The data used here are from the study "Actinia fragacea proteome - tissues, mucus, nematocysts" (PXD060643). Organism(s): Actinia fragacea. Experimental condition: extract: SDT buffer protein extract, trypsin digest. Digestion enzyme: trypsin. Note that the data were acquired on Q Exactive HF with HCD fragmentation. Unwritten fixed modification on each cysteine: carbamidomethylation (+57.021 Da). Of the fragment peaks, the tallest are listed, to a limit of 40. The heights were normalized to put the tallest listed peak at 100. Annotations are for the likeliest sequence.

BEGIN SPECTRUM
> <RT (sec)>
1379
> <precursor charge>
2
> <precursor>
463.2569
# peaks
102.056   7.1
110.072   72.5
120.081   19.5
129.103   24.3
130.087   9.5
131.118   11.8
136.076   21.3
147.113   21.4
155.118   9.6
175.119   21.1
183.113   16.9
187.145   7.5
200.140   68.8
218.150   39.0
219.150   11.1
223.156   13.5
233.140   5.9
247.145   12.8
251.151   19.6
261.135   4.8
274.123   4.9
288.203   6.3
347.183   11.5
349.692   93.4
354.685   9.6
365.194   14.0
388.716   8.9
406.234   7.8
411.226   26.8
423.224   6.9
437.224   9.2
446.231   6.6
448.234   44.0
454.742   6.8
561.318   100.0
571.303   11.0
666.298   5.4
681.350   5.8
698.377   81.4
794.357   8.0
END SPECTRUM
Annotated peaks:
  175.119 y1
  288.203 y2
  448.234 y3
  561.318 y4
  698.377 y5
  349.692 y5²⁺
  406.234 y6²⁺
  365.194 b3
  681.350 y5-NH3
  347.183 b3-H2O
  200.140 a2
  454.742 p-NH3²⁺
  223.156 internal LH-CO
  251.151 internal LH
  274.123 internal LC
  110.072 imm H
Candidates:
- NLHLCIR	confident, 99%
Mass error: +3.1 ppm
Cleavages seen: 6 of 6
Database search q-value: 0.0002
Protein match: Spectrin beta chain (LOC116290061, A0A6P8HCV3)
Stretches of unproven order: none